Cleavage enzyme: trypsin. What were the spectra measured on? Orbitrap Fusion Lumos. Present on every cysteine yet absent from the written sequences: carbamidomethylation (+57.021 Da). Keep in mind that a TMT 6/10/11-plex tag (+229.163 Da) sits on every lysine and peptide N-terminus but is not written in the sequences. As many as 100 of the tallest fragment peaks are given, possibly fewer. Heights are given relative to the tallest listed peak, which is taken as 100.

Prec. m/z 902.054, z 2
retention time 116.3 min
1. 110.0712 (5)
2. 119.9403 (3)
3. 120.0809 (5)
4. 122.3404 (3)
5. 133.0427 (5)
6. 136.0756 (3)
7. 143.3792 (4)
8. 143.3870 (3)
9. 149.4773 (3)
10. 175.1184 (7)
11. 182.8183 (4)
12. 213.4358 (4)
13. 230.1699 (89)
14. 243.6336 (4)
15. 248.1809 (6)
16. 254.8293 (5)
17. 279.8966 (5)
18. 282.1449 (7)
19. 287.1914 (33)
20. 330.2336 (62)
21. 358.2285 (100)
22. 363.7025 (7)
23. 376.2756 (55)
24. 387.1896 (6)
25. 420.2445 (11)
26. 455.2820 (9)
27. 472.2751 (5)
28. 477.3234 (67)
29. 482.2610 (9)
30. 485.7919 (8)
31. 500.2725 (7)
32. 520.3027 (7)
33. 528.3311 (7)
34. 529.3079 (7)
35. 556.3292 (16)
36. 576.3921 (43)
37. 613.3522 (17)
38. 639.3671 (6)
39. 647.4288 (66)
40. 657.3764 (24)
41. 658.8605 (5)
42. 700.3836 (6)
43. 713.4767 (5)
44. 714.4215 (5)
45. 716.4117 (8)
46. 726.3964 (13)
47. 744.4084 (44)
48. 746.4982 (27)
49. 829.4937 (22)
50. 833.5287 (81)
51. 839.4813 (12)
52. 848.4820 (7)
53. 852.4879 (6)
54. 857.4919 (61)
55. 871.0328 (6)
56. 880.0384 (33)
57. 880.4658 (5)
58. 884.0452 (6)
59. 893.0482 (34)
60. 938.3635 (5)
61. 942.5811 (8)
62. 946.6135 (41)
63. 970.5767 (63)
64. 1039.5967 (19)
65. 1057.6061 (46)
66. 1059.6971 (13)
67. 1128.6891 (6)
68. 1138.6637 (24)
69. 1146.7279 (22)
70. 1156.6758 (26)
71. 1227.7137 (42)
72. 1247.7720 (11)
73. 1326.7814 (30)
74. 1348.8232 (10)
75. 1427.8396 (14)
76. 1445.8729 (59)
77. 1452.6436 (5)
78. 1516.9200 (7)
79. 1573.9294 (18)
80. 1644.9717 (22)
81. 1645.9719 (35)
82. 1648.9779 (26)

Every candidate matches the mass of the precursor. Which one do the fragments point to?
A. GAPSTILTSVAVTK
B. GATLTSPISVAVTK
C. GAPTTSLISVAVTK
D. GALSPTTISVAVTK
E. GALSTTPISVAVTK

Answer: C
Matched ions (b and y): 18 for A, 18 for B, 26 for C, 18 for D and 18 for E.

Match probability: 99%
Marked peaks: b2 = 358.2285, intact tag = 230.1699, y6 = 833.5287, y2 = 477.3234, y4 = 647.4288, b8 = 970.5767, a2 = 330.2336, b7 = 857.4919, y12 = 1445.8729, y1 = 376.2756, b9 = 1057.6061, b6 = 744.4084, y3 = 576.3921, b11 = 1227.7137, y7 = 946.6135, p-H2O++ = 893.0482, b1 = 287.1914, b12 = 1326.7814, y5 = 746.4982, b10 = 1156.6758, b5 = 657.3764, b10-H2O = 1138.6637, a7 = 829.4937, y9 = 1146.7279, b9-H2O = 1039.5967, internal PTTSLI = 613.3522, b4 = 556.3292, b13 = 1427.8396, y8 = 1059.6971, b6-H2O = 726.3964, b7-H2O = 839.4813, y10 = 1247.7720, y11 = 1348.8232, b3 = 455.2820, a6 = 716.4117, a8 = 942.5811, a4 = 528.3311, internal PTTSL = 500.2725, y13 = 1516.9200, b5-H2O = 639.3671, a10 = 1128.6891, internal PTTS = 387.1896